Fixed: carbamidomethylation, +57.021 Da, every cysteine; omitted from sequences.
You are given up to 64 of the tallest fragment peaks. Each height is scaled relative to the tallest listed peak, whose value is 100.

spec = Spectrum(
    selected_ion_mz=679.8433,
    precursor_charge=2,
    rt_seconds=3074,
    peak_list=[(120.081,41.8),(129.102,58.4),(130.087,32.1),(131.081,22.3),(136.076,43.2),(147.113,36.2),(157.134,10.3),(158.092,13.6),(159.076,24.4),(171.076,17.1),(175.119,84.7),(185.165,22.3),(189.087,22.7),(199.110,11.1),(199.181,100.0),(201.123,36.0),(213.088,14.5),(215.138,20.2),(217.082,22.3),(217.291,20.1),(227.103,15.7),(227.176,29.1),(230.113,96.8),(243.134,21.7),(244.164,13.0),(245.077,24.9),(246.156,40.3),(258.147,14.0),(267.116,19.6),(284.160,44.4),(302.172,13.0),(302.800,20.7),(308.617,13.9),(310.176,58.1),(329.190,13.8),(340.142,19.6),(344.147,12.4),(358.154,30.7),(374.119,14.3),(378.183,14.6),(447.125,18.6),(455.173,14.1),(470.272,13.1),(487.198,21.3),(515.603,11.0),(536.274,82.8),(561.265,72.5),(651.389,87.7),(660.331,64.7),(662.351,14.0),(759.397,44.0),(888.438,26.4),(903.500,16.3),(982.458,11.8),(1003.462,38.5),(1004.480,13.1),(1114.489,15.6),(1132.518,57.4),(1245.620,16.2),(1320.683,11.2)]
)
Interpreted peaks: 175.119: y1 +R | 246.156: y2 +A | 561.265: y5 +GEE | 660.331: y6 +V | 759.397: y7 +V | 888.438: y8 +E | 1003.462: y9 +D | 1132.518: y10 +E | 1245.620: y11 +L | 227.176: b2 +IL | 158.092: y1-NH3 | 1114.489: y10-H2O | 199.181: a2 | 344.147: internal DEV | 374.119: internal EDE
First choice: ILEDEVVGEEAR
Confidence in the match: 0.99
Chemical formula: C57H95N15O23 | Monoisotopic mass: 1357.6725 Da | Share of listed intensity explained: 34% | Backbone bonds with an ion: 9 of 11 | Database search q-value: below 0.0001 | From protein: Methionine synthase (metH, B4EYS2) | Taxon: Proteus mirabilis

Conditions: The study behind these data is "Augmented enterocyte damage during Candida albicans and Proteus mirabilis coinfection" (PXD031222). Species in the dataset: Candida albicans and Proteus mirabilis HI4320. Conditions of this sample: strain: HI4320; medium: KBM cell culture medium; treatment: none (unconditioned medium); time: 5 h. Proteolysis was carried out with trypsin. The spectra were recorded on Q Exactive HF.